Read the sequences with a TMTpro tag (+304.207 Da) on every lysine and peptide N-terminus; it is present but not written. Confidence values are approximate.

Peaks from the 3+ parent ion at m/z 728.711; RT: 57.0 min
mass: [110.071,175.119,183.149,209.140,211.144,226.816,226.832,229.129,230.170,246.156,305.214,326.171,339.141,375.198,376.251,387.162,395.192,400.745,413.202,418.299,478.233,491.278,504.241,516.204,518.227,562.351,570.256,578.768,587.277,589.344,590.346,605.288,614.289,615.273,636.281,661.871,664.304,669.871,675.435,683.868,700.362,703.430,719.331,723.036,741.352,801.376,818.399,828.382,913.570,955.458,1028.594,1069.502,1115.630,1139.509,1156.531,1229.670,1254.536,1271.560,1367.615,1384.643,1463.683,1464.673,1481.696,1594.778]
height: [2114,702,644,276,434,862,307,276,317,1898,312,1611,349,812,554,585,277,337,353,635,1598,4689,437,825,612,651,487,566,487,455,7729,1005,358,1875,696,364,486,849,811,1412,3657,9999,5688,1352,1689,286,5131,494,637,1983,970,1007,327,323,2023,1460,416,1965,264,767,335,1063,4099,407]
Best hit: ADVLPLDSNHVNTEEAR (99%)
Formula: C86[13C]7H151N25[15N]2O33; Calculated mass: 2183.1143 Da; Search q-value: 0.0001; Measured neutral mass: 2183.111 Da
Marked peaks: H immonium (110.071) | y1 (175.119) | internal LP-CO (183.149) | internal LP (211.144) | y2-NH3 (229.129) | y2 (246.156) | cleaved tag (305.214) | internal PLD (326.171) | internal SNH (339.141) | y3 (375.198) | b1 (376.251) | internal PLDS (413.202) | y8++ (478.233) | b2 (491.278) | y4 (504.241) | a3 (562.351) | y10-NH3++ (570.256) | y10++ (578.768) | y5-H2O (587.277) | b3 (590.346) | y5 (605.288) | y11++ (636.281) | internal PLDSNH (664.304) | a4 (675.435) | b10++ (683.868) | b4 (703.430) | y6 (719.331) | precursor-NH3+++ (723.036) | y13++ (741.352) | y7-NH3 (801.376) | y7 (818.399) | b6 (913.570) | y8 (955.458) | b7 (1028.594) | y9 (1069.502) | b8 (1115.630) | y10-NH3 (1139.509) | y10 (1156.531) | b9 (1229.670) | y11-NH3 (1254.536) | y11 (1271.560) | y12-NH3 (1367.615) | y12 (1384.643) | y13-H2O (1463.683) | y13-NH3 (1464.673) | y13 (1481.696) | y14 (1594.778)

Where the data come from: Cleavage enzyme: trypsin. Which instrument? Orbitrap Fusion Lumos.